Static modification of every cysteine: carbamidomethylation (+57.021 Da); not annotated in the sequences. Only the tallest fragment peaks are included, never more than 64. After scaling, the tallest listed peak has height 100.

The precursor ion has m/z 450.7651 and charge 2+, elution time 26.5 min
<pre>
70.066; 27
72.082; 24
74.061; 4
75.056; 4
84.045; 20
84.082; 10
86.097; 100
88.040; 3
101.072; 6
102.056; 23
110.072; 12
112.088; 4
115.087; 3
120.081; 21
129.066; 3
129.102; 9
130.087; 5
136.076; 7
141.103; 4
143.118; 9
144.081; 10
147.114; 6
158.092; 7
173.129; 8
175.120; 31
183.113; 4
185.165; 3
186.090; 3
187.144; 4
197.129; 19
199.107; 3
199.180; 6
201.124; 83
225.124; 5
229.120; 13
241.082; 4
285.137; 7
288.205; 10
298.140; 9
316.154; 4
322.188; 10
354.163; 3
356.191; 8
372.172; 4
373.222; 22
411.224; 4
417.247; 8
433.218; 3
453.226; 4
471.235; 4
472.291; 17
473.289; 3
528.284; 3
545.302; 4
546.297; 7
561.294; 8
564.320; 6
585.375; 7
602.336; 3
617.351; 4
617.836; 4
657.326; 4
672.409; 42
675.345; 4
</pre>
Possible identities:
1. DISLVPTR (98%)
Modified residues: none | Theoretical neutral mass: 899.5076 Da | Precursor mass error: +8.9 ppm | Matched intensity: 58% | Bonds covered: 5 of 7 | Species: Homo sapiens | Observed mass: 899.516 Da
Assignments: y1 (175.120), y3 (373.222), y4 (472.291), y5 (585.375), y6 (672.409), b2 (229.120), b3 (316.154), y1-NH3 (158.092), b3-H2O (298.140), b4-H2O (411.224), a1 (88.040), a2 (201.124), internal-VP (197.129), internal-PT (199.107), imm(P) (70.066), imm(V) (72.082), imm(T) (74.061), imm(L/I) (86.097), imm(R-NH3) (112.088)

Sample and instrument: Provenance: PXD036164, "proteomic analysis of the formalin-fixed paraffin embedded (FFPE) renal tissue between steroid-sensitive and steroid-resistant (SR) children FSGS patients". The sample was obtained from Homo sapiens. Conditions of this sample: material: kidney biopsy, formalin-fixed paraffin-embedded; clinical group: focal segmental glomerulosclerosis (children). The proteins were cleaved with trypsin. The fragmentation method was HCD, and the measurements were made on Q Exactive HF.